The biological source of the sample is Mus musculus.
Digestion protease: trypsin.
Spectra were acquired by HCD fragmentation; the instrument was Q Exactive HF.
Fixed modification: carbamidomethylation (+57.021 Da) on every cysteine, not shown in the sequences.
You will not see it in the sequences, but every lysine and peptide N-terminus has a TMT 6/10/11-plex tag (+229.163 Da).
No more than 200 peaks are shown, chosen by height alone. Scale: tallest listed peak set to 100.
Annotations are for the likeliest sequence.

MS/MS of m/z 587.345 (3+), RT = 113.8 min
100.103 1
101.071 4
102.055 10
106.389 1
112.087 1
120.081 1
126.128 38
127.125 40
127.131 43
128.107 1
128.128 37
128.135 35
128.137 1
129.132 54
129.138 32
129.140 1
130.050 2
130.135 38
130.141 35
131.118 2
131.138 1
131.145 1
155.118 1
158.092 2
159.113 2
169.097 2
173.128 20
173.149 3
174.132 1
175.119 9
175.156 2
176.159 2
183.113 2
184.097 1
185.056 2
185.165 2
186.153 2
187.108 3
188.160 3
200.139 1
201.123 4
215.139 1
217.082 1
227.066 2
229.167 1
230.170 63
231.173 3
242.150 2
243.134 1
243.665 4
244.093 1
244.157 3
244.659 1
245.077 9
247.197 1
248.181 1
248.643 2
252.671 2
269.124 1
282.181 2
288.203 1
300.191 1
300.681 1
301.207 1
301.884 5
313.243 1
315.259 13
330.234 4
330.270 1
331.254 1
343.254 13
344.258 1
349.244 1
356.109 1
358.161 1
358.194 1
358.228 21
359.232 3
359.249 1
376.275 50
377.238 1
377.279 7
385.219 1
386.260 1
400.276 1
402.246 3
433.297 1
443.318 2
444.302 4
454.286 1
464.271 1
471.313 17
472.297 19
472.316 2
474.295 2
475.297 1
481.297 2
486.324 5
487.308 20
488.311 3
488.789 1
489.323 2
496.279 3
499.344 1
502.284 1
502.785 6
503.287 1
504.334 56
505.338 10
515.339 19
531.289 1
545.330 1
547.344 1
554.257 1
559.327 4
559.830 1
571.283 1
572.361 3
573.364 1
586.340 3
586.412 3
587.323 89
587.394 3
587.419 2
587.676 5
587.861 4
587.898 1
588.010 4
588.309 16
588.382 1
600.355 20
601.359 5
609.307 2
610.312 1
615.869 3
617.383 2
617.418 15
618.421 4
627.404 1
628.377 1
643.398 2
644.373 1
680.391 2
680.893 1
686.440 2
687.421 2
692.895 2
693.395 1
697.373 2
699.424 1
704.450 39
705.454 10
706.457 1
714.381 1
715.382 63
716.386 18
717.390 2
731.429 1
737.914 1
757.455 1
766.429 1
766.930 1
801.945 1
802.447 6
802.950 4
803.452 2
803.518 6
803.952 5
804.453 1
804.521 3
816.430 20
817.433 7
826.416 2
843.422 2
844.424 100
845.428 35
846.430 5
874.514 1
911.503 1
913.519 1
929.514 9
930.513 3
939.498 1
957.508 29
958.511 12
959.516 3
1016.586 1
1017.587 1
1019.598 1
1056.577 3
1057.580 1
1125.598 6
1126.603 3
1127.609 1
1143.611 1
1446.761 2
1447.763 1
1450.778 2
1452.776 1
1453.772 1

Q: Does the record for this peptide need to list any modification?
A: No.

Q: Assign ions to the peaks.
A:
376.275: y(1) +K
504.334: y(2) +Q
252.671: y(2)++
617.418: y(3) +L
704.450: y(4) +S
803.518: y(5) +V
358.228: b(1) +Q
471.313: b(2) +L
600.355: b(3) +E
715.382: b(4) +D
844.424: b(5) +E
957.508: b(6) +L
1056.577: b(7) +V
1143.611: b(8) +S
359.249: y(1)-NH3
486.324: y(2)-H2O
487.308: y(2)-NH3
244.157: y(2)-NH3++
686.440: y(4)-H2O
687.421: y(4)-NH3
692.895: y(10)-H2O++
454.286: b(2)-NH3
697.373: b(4)-H2O
826.416: b(5)-H2O
939.498: b(6)-H2O
1125.598: b(8)-H2O
330.234: a(1)
443.318: a(2)
572.361: a(3)
816.430: a(5)
929.514: a(6)
159.113: int. VS-CO
169.097: int. VS-H2O
173.128: int. SL-CO
183.113: int. SL-H2O
187.108: int. VS
201.123: int. SL
215.139: int. LE-CO
217.082: int. ED-CO
227.066: int. ED-H2O
242.150: int. LQ
243.134: int. LE
245.077: int. ED
282.181: int. LVS-H2O
300.191: int. LVS
358.161: int. LED
101.071: imm. Q
102.055: imm. E
230.170: tag ion
126.128: tag reporter
127.125: tag reporter
127.131: tag reporter
128.128: tag reporter
128.135: tag reporter
128.137: tag reporter
129.132: tag reporter
129.138: tag reporter
129.140: tag reporter
130.135: tag reporter
130.141: tag reporter
131.138: tag reporter
131.145: tag reporter
174.132: int. SL-CO M+1
231.173: tag ion M+1
244.659: y(2)-NH3++ M+1
359.232: b(1) M+1
377.279: y(1) M+1
472.316: b(2) M+1
488.311: y(2)-NH3 M+1
505.338: y(2) M+1
573.364: a(3) M+1
601.359: b(3) M+1
618.421: y(3) M+1
693.395: y(10)-H2O++ M+1
705.454: y(4) M+1
706.457: y(4) M+2
716.386: b(4) M+1
717.390: b(4) M+2
804.521: y(5) M+1
817.433: a(5) M+1
845.428: b(5) M+1
846.430: b(5) M+2
930.513: a(6) M+1
958.511: b(6) M+1
959.516: b(6) M+2
1057.580: b(7) M+1
1126.603: b(8)-H2O M+1
1127.609: b(8)-H2O M+2

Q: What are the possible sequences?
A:
* QLEDELVSLQK, probability 99%

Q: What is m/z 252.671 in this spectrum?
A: Ion y(2)++ is the peak at m/z 252.671: the last 2 residues (QK), charge 2+.

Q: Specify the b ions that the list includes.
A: b1, b2, b3, b4, b5, b6, b7 and b8.